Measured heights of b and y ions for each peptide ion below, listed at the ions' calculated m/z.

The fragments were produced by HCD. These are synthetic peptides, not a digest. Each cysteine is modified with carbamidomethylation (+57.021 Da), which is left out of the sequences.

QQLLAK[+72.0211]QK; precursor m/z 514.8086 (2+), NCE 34
(147.113,29) y1
(257.124,12) b2
(275.171,23) y2
(330.208,4) y5 2+
(370.208,8) b3
(475.287,43) y3
(546.325,100) y4
(659.409,62) y5
(772.493,47) y6

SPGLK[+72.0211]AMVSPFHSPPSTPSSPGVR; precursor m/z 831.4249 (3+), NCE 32
(175.119,100) y1
(185.092,37) b2
(242.114,47) b3
(274.187,5) y2
(350.193,11) y7 2+
(355.198,22) b4
(379.199,2) b7 2+
(428.262,5) y4
(472.250,3) b9 2+
(515.294,11) y5
(541.285,81) y11 2+
(555.314,26) b5
(602.326,1) y6
(626.351,12) b6
(653.331,9) y13 2+
(662.840,3) b12 2+
(699.378,27) y7
(726.865,10) y14 2+
(775.392,3) y15 2+
(800.426,10) y8
(803.408,8) b15 2+
(818.908,7) y16 2+
(856.460,24) b8
(887.458,17) y9
(969.481,16) y19 2+
(984.511,30) y10
(1069.539,15) y20 2+
(1081.564,98) y11
(1154.591,34) y22 2+
(1168.596,35) y12
(1187.613,6) b11
(1305.655,48) y13
(1324.672,8) b12
(1411.704,14) b13

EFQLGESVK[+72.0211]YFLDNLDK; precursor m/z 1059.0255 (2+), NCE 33
(147.113,73) y1
(262.140,38) y2
(277.118,41) b2
(405.177,89) b3
(489.267,61) y4
(604.294,49) y5
(717.378,77) y6
(864.446,60) y7
(1027.510,100) y8
(1227.626,85) y9
(1326.694,51) y10
(1413.726,52) y11
(1599.790,75) y13
(1712.874,41) y14

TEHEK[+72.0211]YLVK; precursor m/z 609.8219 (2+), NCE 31
(147.113,87) y1
(231.098,14) b2
(246.181,24) y2
(349.161,8) b5 2+
(359.265,6) y3
(368.156,13) b3
(426.247,1) y6 2+
(430.693,3) b6 2+
(487.235,4) b7 2+
(494.777,100) y7 2+
(522.329,12) y4
(536.769,2) b8 2+
(559.298,15) y8 2+
(697.315,23) b5
(722.445,15) y5
(851.487,18) y6
(860.378,24) b6
(973.463,22) b7
(988.546,19) y7
(1072.531,4) b8

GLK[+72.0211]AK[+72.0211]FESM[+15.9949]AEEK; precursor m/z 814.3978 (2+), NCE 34
(147.113,21) y1
(171.113,16) b2
(276.155,12) y2
(371.229,100) b3
(405.198,7) y3
(442.266,15) b4
(476.235,23) y4
(612.302,4) b10 2+
(623.271,10) y5
(642.382,5) b5
(710.303,29) y6
(729.345,5) y11 2+
(839.345,24) y7
(986.414,62) y8
(1005.525,4) b8
(1186.530,44) y9
(1257.567,57) y10
(1457.683,9) y11

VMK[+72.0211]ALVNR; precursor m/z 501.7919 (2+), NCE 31
(175.119,13) y1
(231.116,15) b2
(251.161,1) y4 2+
(289.162,14) y2
(386.737,19) y6 2+
(388.230,23) y3
(431.232,25) b3
(452.258,23) y7 2+
(501.314,79) y4
(572.352,100) y5
(615.353,2) b5
(714.422,1) b6
(772.468,98) y6
(903.508,20) y7

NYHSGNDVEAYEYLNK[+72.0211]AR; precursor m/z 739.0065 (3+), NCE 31
(175.119,96) y1
(246.156,48) y2
(278.114,4) b2
(337.203,6) y5 2+
(394.652,20) b7 2+
(415.172,27) b3
(418.735,2) y6 2+
(446.272,27) y3
(483.256,2) y7 2+
(502.204,13) b4
(508.707,37) b9 2+
(544.226,11) b10 2+
(559.226,2) b5
(560.315,100) y4
(564.788,3) y8 2+
(600.306,7) y9 2+
(673.269,7) b6
(673.399,80) y5
(788.296,49) b7
(828.352,1) b14 2+
(836.462,95) y6
(887.364,36) b8
(965.505,66) y7
(1016.407,42) b9
(1087.444,58) b10
(1128.568,18) y8
(1199.605,8) y9
(1250.507,6) b11
(1328.648,7) y10
(1379.550,10) b12
(1655.697,3) b14
(1769.740,2) b15

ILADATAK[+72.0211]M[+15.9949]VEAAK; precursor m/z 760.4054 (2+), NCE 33
(147.113,21) y1
(218.150,13) y2
(227.175,100) b2
(289.187,21) y3
(298.213,14) b3
(413.239,16) b4
(418.230,23) y4
(432.728,4) y7 2+
(468.247,3) y8 2+
(484.277,4) b5
(517.298,23) y5
(518.771,9) y9 2+
(647.321,5) y12 2+
(664.333,22) y6
(864.450,36) y7
(935.487,47) y8
(1003.513,2) b9
(1036.534,46) y9
(1107.571,30) y10
(1222.598,36) y11
(1293.635,69) y12
(1406.720,7) y13

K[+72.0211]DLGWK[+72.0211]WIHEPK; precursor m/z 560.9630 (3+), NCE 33
(147.113,97) y1
(187.108,46) y3 2+
(244.166,100) y2
(316.150,32) b2
(373.208,14) y3
(429.234,19) b3
(505.277,12) y7 2+
(510.267,39) y4
(623.351,25) y5
(672.335,16) b5
(809.430,47) y6
(872.451,13) b6

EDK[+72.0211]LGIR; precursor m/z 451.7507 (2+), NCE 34
(175.119,100) y1
(245.077,34) b2
(288.203,7) y2
(345.224,81) y3
(445.193,6) b3
(458.309,39) y4
(658.425,10) y5
(773.452,3) y6

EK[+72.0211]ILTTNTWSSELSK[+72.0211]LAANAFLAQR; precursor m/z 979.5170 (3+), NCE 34
(175.119,43) y1
(303.178,19) y2
(330.166,49) b2
(374.215,33) y3
(443.250,39) b3
(487.299,19) y4
(634.367,31) y5
(705.404,12) y6
(819.447,45) y7
(890.484,71) y8
(961.521,100) y9
(973.520,14) b8
(1074.605,71) y10
(1274.722,18) y11
(1361.754,30) y12

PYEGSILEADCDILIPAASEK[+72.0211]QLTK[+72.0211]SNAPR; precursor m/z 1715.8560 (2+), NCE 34
(261.123,34) b2
(272.172,43) y2
(390.166,32) b3
(447.187,41) b4
(534.219,34) b5
(845.448,40) y7
(1741.908,100) y15

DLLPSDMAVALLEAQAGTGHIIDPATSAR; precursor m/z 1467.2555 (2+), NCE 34
(175.119,4) y1
(229.118,6) b2
(246.156,1) y2
(342.202,2) b3
(434.236,3) y4
(602.326,100) y6
(717.353,8) y7
(772.355,2) b7
(830.437,5) y8
(843.392,4) b8
(942.460,2) b9
(943.521,4) y9
(1013.497,4) b10
(1080.580,3) y10
(1137.601,4) y11
(1239.665,2) b12
(1295.670,7) y13
(1296.658,7) y26 2+
(1366.707,8) y14
(1494.766,6) y15
(1565.803,7) y16
(1694.846,6) y17
(1695.862,4) b17
(1807.930,5) y18
(1921.014,3) y19
(1992.051,2) y20